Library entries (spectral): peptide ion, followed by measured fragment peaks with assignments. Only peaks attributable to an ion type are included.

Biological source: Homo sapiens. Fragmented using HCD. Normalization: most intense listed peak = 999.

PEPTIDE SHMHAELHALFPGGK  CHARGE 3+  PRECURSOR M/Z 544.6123
* 110.072;570 <H immonium>
* 129.103;240 <y(1)-H2O>
* 130.087;109 <y(1)-NH3>
* 147.114;123 <y(1)>
* 197.105;122 <a(2)>
* 204.135;119 <y(2)>
* 209.105;124 <internal HA>
* 225.099;882 <b(2)>
* 261.158;123 <y(3)>
* 269.108;216 <internal HM>
* 340.199;101 <y(4)-H2O>
* 356.140;258 <b(3)>
* 358.210;999 <y(4)>
* 413.734;225 <y(8)^2>
* 472.215;347 <b(8)^2>
* 505.280;272 <y(5)>
* 507.736;380 <b(9)^2>
* 515.601;93 <y(14)^3>
* 515.938;101 <y(14)^3+i>
* 618.365;209 <y(6)>
* 637.813;90 <b(11)^2>
* 638.848;294 <y(12)^2>
* 689.402;448 <y(7)>
* 693.275;270 <b(6)>
* 704.367;250 <y(13)^2>
* 806.366;296 <b(7)>
* 826.463;151 <y(8)>
* 1139.631;90 <y(11)>
Probability correct: 0.99